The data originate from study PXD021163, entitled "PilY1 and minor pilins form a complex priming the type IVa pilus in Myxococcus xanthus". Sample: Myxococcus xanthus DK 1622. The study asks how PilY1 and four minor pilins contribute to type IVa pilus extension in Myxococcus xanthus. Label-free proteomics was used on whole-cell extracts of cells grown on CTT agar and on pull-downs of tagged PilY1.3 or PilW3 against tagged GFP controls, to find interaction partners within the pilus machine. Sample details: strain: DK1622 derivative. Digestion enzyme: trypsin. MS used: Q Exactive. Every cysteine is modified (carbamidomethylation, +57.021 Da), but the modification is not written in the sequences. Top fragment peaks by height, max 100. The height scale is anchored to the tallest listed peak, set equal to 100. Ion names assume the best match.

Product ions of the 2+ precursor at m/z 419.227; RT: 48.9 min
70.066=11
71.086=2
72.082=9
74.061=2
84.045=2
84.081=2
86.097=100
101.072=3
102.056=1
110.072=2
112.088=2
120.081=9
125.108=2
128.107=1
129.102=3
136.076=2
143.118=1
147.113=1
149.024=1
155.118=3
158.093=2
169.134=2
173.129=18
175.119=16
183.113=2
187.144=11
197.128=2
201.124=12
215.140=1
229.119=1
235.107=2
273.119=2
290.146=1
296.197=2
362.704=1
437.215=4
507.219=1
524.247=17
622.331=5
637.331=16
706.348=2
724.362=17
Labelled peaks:
  86.097 L/I immonium
  173.129 a2
  524.247 y4
  724.362 y6
  175.119 y1
  637.331 y5
  201.124 b2
  120.081 F immonium
  437.215 y3
  273.119 y2-17
  183.113 b2-18
  158.093 y1-17
  112.088 R-17 immonium
  296.197 b3-18
  706.348 y6-18
  235.107 SF internal
  290.146 y2
  507.219 y4-17
ID: LSLSFDR
Est. probability: 99%
Mods: none; Formula: C37H60N10O12; Backbone bonds with an ion: 6 of 6; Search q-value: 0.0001; Protein match: Outer membrane protein assembly factor BamA (MXAN_4728, Q1D383); Organism: Myxococcus xanthus; Neutral mass: 836.439 Da